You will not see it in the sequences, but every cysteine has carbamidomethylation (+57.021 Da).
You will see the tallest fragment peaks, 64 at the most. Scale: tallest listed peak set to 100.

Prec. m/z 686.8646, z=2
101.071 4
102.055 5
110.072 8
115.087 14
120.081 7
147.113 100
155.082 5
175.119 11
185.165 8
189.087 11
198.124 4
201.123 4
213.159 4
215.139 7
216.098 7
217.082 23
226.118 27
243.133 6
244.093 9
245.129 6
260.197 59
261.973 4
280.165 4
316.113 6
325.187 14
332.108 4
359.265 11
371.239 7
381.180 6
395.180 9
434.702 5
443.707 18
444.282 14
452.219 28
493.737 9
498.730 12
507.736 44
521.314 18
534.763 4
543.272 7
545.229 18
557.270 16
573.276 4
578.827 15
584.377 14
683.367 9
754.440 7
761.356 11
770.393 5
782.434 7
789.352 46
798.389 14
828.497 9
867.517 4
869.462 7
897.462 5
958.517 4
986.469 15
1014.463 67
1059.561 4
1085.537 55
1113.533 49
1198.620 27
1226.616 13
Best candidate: TDDGRPFPQVIK
Est. probability: 0.99
Close rivals: none
PTMs: none; Chemical formula: C61H97N17O19; Calculated mass: 1371.7147 Da; Precursor error: -0.0 ppm; Share of listed intensity explained: 76%; Cleavages seen: 8 of 11; Measured neutral mass: 1371.715 Da; Residues the ladder does not order: T1-D2, G4-R5, P6-F7
Assignments: 101.071 = Q immonium | 120.081 = F immonium | 147.113 = y1 | 185.165 = int(VI-CO) | 189.087 = a2 | 198.124 = int(PQ-CO) | 213.159 = int(VI) | 217.082 = b2 | 226.118 = int(PQ) | 245.129 = int(PF) | 260.197 = y2 | 325.187 = int(PQV) | 332.108 = b3 | 359.265 = y3 | 395.180 = b7++ | 434.702 = b8-H2O++ | 443.707 = b8++ | 498.730 = b9-H2O++ | 507.736 = b9++ | 521.314 = y9++ | 545.229 = b5 | 557.270 = b10++ | 578.827 = y10++ | 584.377 = y5 | 761.356 = a7 | 789.352 = b7 | 828.497 = y7 | 986.469 = a9 | 1014.463 = b9 | 1085.537 = a10 | 1113.533 = b10 | 1198.620 = a11 | 1226.616 = b11

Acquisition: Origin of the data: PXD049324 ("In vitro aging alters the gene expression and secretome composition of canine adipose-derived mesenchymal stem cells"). Organism of origin: Canis lupus familiaris. 48 h serum-free DMEM conditioned medium; TCA/deoxycholate precipitation, DTT/IAA, trypsin digestion; EASY-nLC 1200 C18 2 h gradient; Q Exactive Plus DDA top-12. Recorded for this sample: strain: adipose-derived mesenchymal stem cells; material: secretome (conditioned culture medium); health: healthy donor; medium: serum-free DMEM low glucose, 48 h; extract: TCA/deoxycholate protein precipitation, trypsin digest. The proteins had been digested by trypsin. The instrument was Q Exactive Plus.